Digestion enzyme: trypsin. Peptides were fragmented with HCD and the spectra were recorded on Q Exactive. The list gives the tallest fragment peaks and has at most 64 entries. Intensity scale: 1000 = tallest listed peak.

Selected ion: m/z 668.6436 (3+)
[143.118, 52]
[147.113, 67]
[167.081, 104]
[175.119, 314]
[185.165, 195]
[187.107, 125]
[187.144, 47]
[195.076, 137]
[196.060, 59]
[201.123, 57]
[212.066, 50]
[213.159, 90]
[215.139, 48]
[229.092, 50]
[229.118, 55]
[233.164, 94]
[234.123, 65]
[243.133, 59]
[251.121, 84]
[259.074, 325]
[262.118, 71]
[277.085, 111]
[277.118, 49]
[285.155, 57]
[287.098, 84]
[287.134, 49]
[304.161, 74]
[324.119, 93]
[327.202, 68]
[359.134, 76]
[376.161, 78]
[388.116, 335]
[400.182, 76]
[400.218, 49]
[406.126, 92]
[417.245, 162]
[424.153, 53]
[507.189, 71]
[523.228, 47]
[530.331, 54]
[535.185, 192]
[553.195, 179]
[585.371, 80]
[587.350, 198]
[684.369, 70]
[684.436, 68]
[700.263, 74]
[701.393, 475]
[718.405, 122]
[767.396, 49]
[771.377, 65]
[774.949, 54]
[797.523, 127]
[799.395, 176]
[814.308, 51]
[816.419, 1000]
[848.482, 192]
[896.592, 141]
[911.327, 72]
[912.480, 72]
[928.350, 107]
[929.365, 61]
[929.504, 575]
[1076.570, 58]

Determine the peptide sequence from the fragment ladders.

The precursor ion (m/z 668.6436, charge 3+) has a neutral mass of 2002.909 Da.

y series, C-terminal residue first, counted from water plus a proton (19.018):
y1 175.119: +156.101 = R
y2 304.161: +129.042 = E
y3 417.245: +113.084 = L/I
y4 530.331: +113.086 = L/I
y5 587.350: +57.019 = G
y6 701.393: +114.043 = N
y7 816.419: +115.026 = D
y8 929.504: +113.085 = L/I
y9 1076.570: +147.066 = F
Step from the final y ion to the whole peptide (MH+): 927.35 = an unread stretch

b-ion series, N-terminus onward, starting at 1.007 (a proton):
b2 277.085: +276.078 = a gap that fits E + M(+15.99) (order open)
b3 406.126: +129.041 = E
b4 553.195: +147.069 = F
b5 700.263: +147.068 = F
b6 814.308: +114.045 = N
b7 928.350: +114.042 = N

These singly charged ions give only part of the sequence: <276.078>EFFNNFLDNGLLER. L stands for leucine or isoleucine, which have the same mass.

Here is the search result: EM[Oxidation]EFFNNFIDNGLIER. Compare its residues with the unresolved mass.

276.078 Da is EM[Oxidation], whose residues add up to 276.078.
Calculated mass 2002.909 Da; observed 2002.909 Da.

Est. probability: 0.99
Marked peaks: y1 at 175.119; internal ID-CO at 201.123; internal IE-CO at 215.139; internal NN at 229.092; internal ID at 229.118; internal FN-CO at 234.123; internal IE at 243.133; b2-H2O at 259.074; internal FN at 262.118; b2 at 277.085; internal EF at 277.118; internal NGL at 285.155; internal DNG at 287.098; y2-NH3 at 287.134; y2 at 304.161; internal FNN at 376.161; b3-H2O at 388.116; internal IDNG at 400.182; y3-NH3 at 400.218; b3 at 406.126; y3 at 417.245; internal M[Oxidation]EF at 424.153; internal FFNN at 523.228; y4 at 530.331; b4-H2O at 535.185; b4 at 553.195; y5 at 587.350; y6-NH3 at 684.369; b5 at 700.263; y6 at 701.393; y7-NH3 at 799.395; b6 at 814.308; y7 at 816.419; b7-NH3 at 911.327; y8-NH3 at 912.480; b7 at 928.350; y8 at 929.504; y9 at 1076.570